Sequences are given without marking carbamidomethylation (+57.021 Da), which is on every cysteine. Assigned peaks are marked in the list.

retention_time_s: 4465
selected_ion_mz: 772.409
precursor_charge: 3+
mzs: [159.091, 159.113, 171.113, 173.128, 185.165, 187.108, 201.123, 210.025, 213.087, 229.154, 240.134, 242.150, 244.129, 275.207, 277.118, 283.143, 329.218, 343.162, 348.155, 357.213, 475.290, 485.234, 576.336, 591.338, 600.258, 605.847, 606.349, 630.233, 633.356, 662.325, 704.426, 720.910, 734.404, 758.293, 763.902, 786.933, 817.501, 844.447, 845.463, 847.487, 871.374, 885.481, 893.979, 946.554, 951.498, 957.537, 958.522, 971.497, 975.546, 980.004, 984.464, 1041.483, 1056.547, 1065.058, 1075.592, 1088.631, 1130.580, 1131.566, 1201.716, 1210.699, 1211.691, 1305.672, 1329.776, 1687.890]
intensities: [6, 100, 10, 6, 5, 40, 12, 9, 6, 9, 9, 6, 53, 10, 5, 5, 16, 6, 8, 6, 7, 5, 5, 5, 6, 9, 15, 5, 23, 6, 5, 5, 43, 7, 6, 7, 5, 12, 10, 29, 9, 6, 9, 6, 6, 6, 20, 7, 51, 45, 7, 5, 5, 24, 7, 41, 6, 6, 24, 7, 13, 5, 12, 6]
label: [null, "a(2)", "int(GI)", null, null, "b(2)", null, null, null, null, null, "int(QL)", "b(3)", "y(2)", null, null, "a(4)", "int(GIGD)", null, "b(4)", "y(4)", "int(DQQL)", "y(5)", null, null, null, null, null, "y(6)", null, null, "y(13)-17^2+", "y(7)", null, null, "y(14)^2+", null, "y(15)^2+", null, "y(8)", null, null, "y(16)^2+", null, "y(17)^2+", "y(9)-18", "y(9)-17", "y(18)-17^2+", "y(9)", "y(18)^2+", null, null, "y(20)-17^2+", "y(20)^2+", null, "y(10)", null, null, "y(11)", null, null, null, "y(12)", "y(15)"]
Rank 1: SVGIGDVDDQQLIQITGTAEKK
P(correct): 0.99
PTMs: none | Molecular formula: C98H167N27O37 | Calculated monoisotopic mass: 2314.2016 Da | Neutral mass: 2314.205 Da | Residues whose order the peaks leave open: S1-V2, D9-Q10, A19-E20

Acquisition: The sample was taken from Homo sapiens. The sample: material: lung tissue; clinical group: adjacent non-malignant lung tissue; method: nanoLC-MS/MS, Q Exactive Plus, data-dependent, label-free. Fragmented using HCD.